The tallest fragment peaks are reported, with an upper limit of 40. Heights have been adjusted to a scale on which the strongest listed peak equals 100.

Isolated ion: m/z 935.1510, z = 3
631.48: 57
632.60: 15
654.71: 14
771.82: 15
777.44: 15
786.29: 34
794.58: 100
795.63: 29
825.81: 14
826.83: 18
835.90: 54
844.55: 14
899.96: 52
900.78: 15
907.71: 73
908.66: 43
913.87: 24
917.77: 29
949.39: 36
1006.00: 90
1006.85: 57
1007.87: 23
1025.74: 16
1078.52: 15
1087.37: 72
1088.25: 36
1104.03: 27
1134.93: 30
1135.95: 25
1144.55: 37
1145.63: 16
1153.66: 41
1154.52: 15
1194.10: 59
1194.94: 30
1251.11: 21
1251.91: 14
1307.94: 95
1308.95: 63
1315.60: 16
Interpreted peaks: 631.48: y5, 632.60: y5 iso1, 786.29: b15++, 794.58: y6, 795.63: y6 iso1, 826.83: b16-H2O++, 835.90: b16++, 899.96: b17++, 907.71: y7, 908.66: y7 iso1, 949.39: b18++, 1006.00: b19++, 1087.37: b20++, 1104.03: y19++, 1134.93: y9, 1135.95: y9 iso1, 1144.55: b21++, 1194.10: b22++, 1251.11: b23++, 1315.60: b24++
Peptide: AQEAVVN[Deamidated]GRPFSEALVQVLYNVNER 60%

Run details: The sample material stems from Selaginella moellendorffii. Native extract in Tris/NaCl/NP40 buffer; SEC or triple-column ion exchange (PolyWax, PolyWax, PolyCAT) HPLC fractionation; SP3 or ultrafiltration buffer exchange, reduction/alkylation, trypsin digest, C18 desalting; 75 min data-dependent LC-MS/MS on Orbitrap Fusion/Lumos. Experimental condition: run type: fraction series; material: green tissue; extract: native protein extract, size exclusion chromatography; fraction: SEC fraction 04. The digest was prepared with trypsin. Measured on Orbitrap Fusion Lumos. Fragment masses are of low resolution, good to about 0.5 m/z.